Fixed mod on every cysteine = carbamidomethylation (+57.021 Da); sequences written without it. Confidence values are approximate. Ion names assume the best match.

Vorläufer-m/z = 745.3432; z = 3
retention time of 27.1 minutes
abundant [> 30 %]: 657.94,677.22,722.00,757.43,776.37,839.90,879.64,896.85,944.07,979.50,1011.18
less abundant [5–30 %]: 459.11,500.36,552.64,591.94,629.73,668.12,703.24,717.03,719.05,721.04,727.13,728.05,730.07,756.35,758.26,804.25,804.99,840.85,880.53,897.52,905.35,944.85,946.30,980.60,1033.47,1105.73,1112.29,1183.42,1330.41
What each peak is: 459.11 b4-H2O | 500.36 b9-H2O^2 | 552.64 y9^2 | 629.73 y16^3 | 657.94 y11^2 | 677.22 y5 | 703.24 b6-H2O | 721.04 b13-H2O^2 or b6 | 722.00 y12^2 | 730.07 b13^2 | 757.43 y13^2 | 776.37 y6 | 879.64 y15^2 | 905.35 y7 | 944.07 y16^2 | 979.50 y17^2 | 1033.47 y8
Candidate: EFAEN(deam)EAKPIAQEVDEEER
Reliability: secure, 98%
PTMs: deamidation on N5
Elemental formula: C94H144N24O39
Bonds covered: 11 of 18
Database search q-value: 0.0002
Source protein: Acyl-CoA dehydrogenase (B2M23_01180, A0AAC9W1U1)
Protein's organism: Eubacterium limosum

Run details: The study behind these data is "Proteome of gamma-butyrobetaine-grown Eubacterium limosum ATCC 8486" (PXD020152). The biological material was derived from Eubacterium limosum. Cells lysed (RIPA, urea/thiourea), TCA precipitated, reduced, alkylated, trypsin digested; online 2D LC (high-pH C18 in 8 fractions, then low-pH C18) on Orbitrap Fusion, data-dependent MS/MS. Conditions of this sample: strain: ATCC 8486; genome: CP019962.1; material: cells; treatment: gamma-butyrobetaine as growth substrate; dose: 50 mM; medium: defined anaerobic low salt medium. The peptides come from proteins digested with trypsin. For these measurements the instrument was Orbitrap Fusion. Expect fragment mass errors of up to 0.5 m/z.